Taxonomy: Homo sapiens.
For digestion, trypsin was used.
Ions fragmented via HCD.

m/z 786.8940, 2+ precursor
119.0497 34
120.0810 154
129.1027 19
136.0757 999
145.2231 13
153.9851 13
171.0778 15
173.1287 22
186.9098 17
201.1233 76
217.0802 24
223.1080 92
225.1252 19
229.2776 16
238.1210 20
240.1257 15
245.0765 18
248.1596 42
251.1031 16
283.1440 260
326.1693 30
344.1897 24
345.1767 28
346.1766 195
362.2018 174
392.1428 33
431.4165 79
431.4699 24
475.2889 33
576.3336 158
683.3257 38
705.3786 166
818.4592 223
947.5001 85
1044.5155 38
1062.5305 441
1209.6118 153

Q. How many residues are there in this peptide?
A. It contains 13 residues.

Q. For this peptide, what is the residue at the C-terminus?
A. That is lysine (K).

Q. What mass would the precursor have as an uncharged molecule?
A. (m/z − 1.00728) × 2 = 1571.773 Da.

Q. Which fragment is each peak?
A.
y(2)	248.1596
y(3)	362.2018
y(4)	475.2889
y(5)	576.3336
y(6)	705.3786
y(7)	818.4592
y(8)	947.5001
y(9)	1062.5305
y(10)	1209.6118
b(2)	201.1233
y(1)-H2O	129.1027
y(3)-H2O	344.1897
y(3)-NH3	345.1767
y(9)-H2O	1044.5155
b(3)-H2O	346.1766
a(2)	173.1287
internal N(+0.98)E-CO	217.0802
internal SY-CO	223.1080
internal N(+0.98)E	245.0765
internal SY	251.1031
internal FN(+0.98)E	392.1428
Imm-F	120.0810
Imm-Y	136.0757

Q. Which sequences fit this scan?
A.
  LSYFN(+0.98)ELETINTK, probability 99%